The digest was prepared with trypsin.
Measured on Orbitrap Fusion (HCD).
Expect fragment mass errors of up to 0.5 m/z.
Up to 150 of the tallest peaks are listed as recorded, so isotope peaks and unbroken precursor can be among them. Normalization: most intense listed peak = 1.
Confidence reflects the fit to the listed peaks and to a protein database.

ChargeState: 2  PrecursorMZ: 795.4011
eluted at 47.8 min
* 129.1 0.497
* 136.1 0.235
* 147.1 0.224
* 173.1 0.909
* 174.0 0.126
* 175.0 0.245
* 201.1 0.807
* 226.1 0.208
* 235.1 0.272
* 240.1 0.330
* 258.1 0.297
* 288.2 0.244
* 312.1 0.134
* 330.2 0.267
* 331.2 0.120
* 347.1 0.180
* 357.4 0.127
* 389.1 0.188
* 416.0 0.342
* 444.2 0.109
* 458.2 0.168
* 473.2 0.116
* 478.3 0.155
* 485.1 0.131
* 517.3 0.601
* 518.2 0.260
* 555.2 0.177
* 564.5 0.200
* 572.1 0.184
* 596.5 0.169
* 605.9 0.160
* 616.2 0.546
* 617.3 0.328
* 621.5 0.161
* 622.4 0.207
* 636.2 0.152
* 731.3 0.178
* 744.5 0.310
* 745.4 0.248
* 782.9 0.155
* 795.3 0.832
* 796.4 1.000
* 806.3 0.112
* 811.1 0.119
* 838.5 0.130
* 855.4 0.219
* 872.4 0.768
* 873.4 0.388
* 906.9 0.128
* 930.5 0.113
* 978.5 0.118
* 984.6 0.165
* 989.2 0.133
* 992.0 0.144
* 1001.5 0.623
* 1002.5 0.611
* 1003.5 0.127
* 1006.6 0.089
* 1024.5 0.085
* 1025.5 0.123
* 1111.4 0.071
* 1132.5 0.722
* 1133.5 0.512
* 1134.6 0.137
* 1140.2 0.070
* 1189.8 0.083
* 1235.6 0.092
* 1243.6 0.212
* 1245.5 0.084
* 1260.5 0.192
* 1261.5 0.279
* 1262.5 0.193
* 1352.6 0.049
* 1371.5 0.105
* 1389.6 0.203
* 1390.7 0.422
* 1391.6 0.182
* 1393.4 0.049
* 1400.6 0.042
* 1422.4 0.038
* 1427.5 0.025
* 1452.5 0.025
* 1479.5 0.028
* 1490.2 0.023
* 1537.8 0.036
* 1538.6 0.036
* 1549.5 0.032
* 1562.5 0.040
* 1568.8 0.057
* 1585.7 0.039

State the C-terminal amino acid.
R (arginine).

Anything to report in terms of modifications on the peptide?
None to report.

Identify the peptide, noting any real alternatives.
TVEQMEQQVTQLR, probability 99%

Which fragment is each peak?
173.1 -> a2; 175.0 -> y1; 201.1 -> b2; 288.2 -> y2; 312.1 -> b3-H2O; 330.2 -> b3; 416.0 -> y3; 458.2 -> b4; 517.3 -> y4; 518.2 -> y4 M+1; 572.1 -> b5-NH3; 616.2 -> y5; 744.5 -> y6; 855.4 -> y7-NH3; 872.4 -> y7; 873.4 -> y7 M+1; 1001.5 -> y8; 1132.5 -> y9; 1133.5 -> y9 M+1; 1243.6 -> y10-NH3; 1260.5 -> y10; 1389.6 -> y11

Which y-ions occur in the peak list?
y1, y2, y3, y4, y5, y6, y7, y8, y9, y10 and y11.

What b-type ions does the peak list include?
b2, b3 and b4.

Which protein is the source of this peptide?
Nucleoprotein TPR (tpr, Q5EE04), residues 700 to 712 (not unique: other genes encoding it, 2).

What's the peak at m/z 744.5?
The ion at m/z 744.5 is y6, corresponding to the last 6 residues (QVTQLR), charge 1+.